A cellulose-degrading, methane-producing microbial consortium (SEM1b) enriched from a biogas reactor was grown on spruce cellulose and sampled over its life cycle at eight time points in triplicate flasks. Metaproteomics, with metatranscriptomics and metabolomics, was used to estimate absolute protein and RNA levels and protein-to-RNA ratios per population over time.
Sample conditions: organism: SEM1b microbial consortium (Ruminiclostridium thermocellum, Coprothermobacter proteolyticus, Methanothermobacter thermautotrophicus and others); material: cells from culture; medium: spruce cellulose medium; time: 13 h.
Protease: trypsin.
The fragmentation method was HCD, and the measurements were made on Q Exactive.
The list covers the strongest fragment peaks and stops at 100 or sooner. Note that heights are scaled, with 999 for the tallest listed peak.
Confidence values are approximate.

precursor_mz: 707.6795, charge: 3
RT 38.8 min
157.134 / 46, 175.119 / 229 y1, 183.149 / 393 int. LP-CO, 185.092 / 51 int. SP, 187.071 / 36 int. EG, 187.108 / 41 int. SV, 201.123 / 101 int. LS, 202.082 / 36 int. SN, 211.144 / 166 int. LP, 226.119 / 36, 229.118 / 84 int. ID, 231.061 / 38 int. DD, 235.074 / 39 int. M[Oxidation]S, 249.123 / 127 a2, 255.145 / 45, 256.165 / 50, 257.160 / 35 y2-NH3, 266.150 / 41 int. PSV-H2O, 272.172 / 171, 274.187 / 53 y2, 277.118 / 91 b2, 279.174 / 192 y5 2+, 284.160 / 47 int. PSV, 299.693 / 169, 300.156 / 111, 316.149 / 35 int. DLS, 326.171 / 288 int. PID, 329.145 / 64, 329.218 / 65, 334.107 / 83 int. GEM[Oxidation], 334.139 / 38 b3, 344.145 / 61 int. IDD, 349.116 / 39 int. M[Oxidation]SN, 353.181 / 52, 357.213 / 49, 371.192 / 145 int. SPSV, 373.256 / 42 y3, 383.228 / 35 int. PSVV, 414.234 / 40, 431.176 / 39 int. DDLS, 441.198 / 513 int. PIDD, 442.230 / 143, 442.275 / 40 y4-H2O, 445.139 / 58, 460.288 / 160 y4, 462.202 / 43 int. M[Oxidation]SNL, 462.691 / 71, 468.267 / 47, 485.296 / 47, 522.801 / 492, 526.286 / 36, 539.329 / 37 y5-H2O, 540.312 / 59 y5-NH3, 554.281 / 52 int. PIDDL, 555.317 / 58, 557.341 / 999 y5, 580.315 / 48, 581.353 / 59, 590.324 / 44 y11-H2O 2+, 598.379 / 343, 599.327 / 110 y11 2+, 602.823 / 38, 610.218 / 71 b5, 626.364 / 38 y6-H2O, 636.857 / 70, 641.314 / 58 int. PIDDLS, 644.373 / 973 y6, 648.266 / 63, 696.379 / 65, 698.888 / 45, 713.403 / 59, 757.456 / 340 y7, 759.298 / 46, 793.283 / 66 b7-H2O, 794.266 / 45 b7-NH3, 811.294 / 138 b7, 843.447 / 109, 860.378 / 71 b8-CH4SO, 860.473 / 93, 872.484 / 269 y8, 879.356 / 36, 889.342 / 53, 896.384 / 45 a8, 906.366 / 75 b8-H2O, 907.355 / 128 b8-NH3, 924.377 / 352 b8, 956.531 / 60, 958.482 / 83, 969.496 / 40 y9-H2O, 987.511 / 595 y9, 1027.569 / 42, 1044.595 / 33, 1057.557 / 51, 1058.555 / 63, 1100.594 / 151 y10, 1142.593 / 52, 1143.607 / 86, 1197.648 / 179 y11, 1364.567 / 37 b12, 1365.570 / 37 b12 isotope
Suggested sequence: FEGEM[Oxidation]SNLPIDDLSPSVVR [99%]
PTMs: oxidation on M5 | Monoisotopic mass: 2120.0096 Da | Precursor mass error: +3.3 ppm | Explained intensity: 71% | Bonds covered: 15 of 18 | Protein: Hydrogenase, Fe-only (Cthe_0342, A3DCA1) | Measured neutral mass: 2120.017 Da